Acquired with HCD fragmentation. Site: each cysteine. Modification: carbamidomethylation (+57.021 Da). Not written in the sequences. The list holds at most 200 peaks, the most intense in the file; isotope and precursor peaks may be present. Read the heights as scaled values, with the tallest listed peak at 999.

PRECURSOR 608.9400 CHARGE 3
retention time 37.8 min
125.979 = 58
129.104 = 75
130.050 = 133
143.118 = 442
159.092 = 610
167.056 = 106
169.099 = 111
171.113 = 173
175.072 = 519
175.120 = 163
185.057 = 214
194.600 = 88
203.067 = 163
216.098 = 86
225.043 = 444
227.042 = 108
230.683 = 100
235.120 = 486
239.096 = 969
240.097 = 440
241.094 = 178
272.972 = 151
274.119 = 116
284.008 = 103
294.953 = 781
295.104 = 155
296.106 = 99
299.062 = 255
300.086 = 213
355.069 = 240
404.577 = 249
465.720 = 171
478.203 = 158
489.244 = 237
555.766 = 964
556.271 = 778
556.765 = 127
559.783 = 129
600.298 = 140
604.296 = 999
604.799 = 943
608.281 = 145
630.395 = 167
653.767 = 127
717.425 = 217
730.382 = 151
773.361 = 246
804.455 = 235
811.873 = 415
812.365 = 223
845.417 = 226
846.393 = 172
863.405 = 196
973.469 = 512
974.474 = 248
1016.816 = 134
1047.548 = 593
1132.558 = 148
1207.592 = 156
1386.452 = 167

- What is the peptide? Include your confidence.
  DSDWNPHQDLQAQDR (0.90)

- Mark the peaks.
  604.296 is y10++ | 555.766 is y9++ | 604.799 is y10++ isotope | 556.271 is y9++ isotope | 159.092 is Imm-W | 175.072 is a2 | 973.469 is y8 | 811.873 is y13++ | 974.474 is y8 isotope | 489.244 is y4 | 845.417 is y7 | 185.057 is b2-H2O | 300.086 is b3-H2O | 846.393 is y14-H2O++ | 203.067 is b2 | 175.120 is y1 | 478.203 is PHQD internal | 1207.592 is y10 | 730.382 is y6

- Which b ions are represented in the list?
  b2.

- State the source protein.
  SWI/SNF-related matrix-associated actin-dependent regulator of chromatin subfamily A member 2 (SMARCA2, P51531), residues 1145 to 1159 (not unique: other genes encoding it, 1).

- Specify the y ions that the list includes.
  y1, y4, y6, y7, y8, y9, y10 and y13.

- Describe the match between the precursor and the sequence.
  From the calculated m/z, 608.9347, an error of +8.7 ppm follows.